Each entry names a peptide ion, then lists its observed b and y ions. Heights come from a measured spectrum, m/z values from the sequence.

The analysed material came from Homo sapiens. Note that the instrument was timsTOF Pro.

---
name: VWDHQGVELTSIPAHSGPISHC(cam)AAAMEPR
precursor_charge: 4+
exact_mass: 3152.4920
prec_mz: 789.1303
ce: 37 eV
productMz: [698.8267, 286.1550, 745.3661, 894.9171, 272.1717, 905.3968, 521.7315, 666.2994, 846.3907, 951.4319, 1339.6245, 1056.5291, 476.2196, 603.2919, 951.4591, 583.2855, 723.3209, 1013.0131, 1064.5160, 565.2475, 532.7616, 670.3159, 538.2408, 742.3427, 810.8721, 1252.5957, 822.3893, 1166.5623, 674.3290, 879.4339, 532.2548, 1045.4989, 1365.6797]
intensity: [100, 89, 84, 73, 70, 67, 64, 64, 62, 62, 62, 59, 55, 52, 52, 51, 51, 51, 48, 39, 38, 38, 36, 31, 31, 31, 30, 29, 14, 14, 12, 12, 12]
label: ["y13++", "b2", "y7", "y17++", "y2", "y8", "y9++", "b5", "y16++", "b8", "y12", "b20++", "b8++", "y5", "y18++", "b10++", "b6", "b19++", "b9", "y10++", "b9++", "y12++", "b4", "y14++", "y15++", "b11", "b7", "y22++", "y6", "b16++", "y4", "y20++", "b12"]

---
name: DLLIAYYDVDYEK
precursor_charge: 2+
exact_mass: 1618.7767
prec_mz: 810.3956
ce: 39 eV
productMz: [342.2024, 554.2457, 276.1554, 1094.4677, 455.2864, 931.4044, 526.3235, 229.1183, 439.2187, 1066.5455, 653.3141, 1165.5048, 768.3410, 1278.5889]
intensity: [100, 50, 46, 45, 37, 36, 35, 34, 33, 21, 16, 14, 7, 7]
label: ["b3", "y4", "y2", "y8", "b4", "y7", "b5", "b2", "y3", "b9", "y5", "y9", "y6", "y10"]

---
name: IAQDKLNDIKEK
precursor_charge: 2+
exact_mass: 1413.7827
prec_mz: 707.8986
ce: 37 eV
productMz: [987.5833, 428.2140, 1102.6102, 1011.5469, 517.3344, 632.3614, 1230.6688, 276.1554, 313.1870, 669.3930, 783.4359, 404.2504, 859.4883, 898.4629]
intensity: [100, 97, 77, 66, 64, 64, 64, 52, 52, 51, 44, 32, 15, 14]
label: ["y8", "b4", "y9", "b9", "y4", "y5", "y10", "y2", "b3", "b6", "b7", "y3", "y7", "b8"]

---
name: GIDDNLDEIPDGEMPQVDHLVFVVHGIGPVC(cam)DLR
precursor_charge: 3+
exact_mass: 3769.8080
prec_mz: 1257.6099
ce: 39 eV
productMz: [1393.6913, 661.3559, 872.3632, 288.2030, 816.4033, 743.3206, 986.5088, 985.4473, 562.2875, 1259.1407, 1628.8101, 1324.6311, 628.2937, 1254.5485]
intensity: [100, 86, 65, 50, 46, 40, 37, 31, 28, 28, 28, 26, 17, 14]
label: ["y25++", "y12++", "b8", "y2", "y7", "b7", "y9", "b9", "y10++", "y22++", "y29++", "b24++", "b6", "b12"]

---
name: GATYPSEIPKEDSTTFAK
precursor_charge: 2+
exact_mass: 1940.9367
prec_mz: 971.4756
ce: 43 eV
productMz: [230.1135, 218.1499, 393.1768, 819.3883, 1044.5360, 1123.5630, 466.2660, 898.4153, 365.2183, 654.3457, 706.3043, 1365.6897, 567.3137, 1236.6471, 769.3727, 577.2617, 1288.6056, 1549.7744]
intensity: [100, 79, 58, 57, 56, 50, 44, 43, 42, 25, 24, 24, 23, 23, 14, 11, 10, 10]
label: ["b3", "y2", "b4", "b8", "b10", "y10", "y4", "y8", "y3", "y6", "b7", "y12", "y5", "y11", "y7", "b6", "b12", "y14"]